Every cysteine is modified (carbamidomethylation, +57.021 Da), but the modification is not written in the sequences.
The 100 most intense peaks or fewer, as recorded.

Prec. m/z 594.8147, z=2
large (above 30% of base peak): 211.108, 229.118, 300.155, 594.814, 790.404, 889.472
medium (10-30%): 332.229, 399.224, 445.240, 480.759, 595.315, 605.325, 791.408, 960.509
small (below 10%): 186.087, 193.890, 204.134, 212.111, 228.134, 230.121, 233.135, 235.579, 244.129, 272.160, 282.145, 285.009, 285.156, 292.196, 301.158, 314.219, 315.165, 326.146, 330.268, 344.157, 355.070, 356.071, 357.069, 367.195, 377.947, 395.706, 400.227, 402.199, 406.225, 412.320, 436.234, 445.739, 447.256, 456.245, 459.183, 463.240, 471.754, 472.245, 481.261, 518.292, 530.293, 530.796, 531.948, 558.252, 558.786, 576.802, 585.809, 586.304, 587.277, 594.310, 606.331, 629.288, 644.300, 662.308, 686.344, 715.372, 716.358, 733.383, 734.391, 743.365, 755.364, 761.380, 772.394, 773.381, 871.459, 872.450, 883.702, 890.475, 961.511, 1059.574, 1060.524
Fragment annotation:
| m/z | ion |
|---|---|
| 204.13 | y2 +GK |
| 332.23 | y3 +K |
| 447.26 | y4 +D |
| 518.29 | y5 +A |
| 605.33 | y6 +S |
| 733.38 | y7 +Q |
| 367.20 | y7++ |
| 790.40 | y8 +G |
| 395.71 | y8++ |
| 889.47 | y9 +V |
| 445.24 | y9++ |
| 960.51 | y10 +A |
| 480.76 | y10++ |
| 1059.57 | y11 +V |
| 530.29 | y11++ |
| 229.12 | b2 +(ac)-SV |
| 300.16 | b3 +A |
| 399.22 | b4 +V |
| 456.25 | b5 +G |
| 314.22 | y3-H2O |
| 715.37 | y7-H2O |
| 716.36 | y7-NH3 |
| 772.39 | y8-H2O |
| 773.38 | y8-NH3 |
| 871.46 | y9-H2O |
| 872.45 | y9-NH3 |
| 436.23 | y9-H2O++ |
| 471.75 | y10-H2O++ |
| 472.25 | y10-NH3++ |
| 211.11 | b2-H2O |
| 282.15 | b3-H2O |
| 272.16 | a3 |
| 585.81 | p-H2O++ |
| 594.81 | p++ |
| 186.09 | int GQ |
| 228.13 | int AVG |
| 244.13 | int DK |
| 285.16 | int VGQ |
| 315.17 | int ADK |
| 344.16 | int GQSA |
| 402.20 | int SADK |
| 212.11 | b2-H2O iso1 |
| 230.12 | b2 iso1 |
| 301.16 | b3 iso1 |
| 400.23 | b4 iso1 |
| 445.74 | y9++ iso1 |
| 481.26 | y10++ iso1 |
| 530.80 | y11++ iso1 |
| 595.32 | p++ iso1 |
| 606.33 | y6 iso1 |
| 734.39 | y7 iso1 |
| 791.41 | y8 iso1 |
| 890.48 | y9 iso1 |
| 961.51 | y10 iso1 |
Peptide matches:
* (ac)-SVAVGQSADKGK (99%)
Theoretical neutral mass: 1187.6146 Da | Error: +0.2 ppm | Intensity explained: 94% | Bonds covered: 10 of 11 | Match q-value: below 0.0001 | Species: Chaetomium thermophilum

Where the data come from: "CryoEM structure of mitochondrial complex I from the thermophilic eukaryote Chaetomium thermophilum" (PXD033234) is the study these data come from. The sample analysed here came from Thermochaetoides thermophila. Sample details: material: purified mitochondrial complex I. Protease used: trypsin. Mass spectrometer: Orbitrap Fusion Lumos. Fragmentation method: HCD.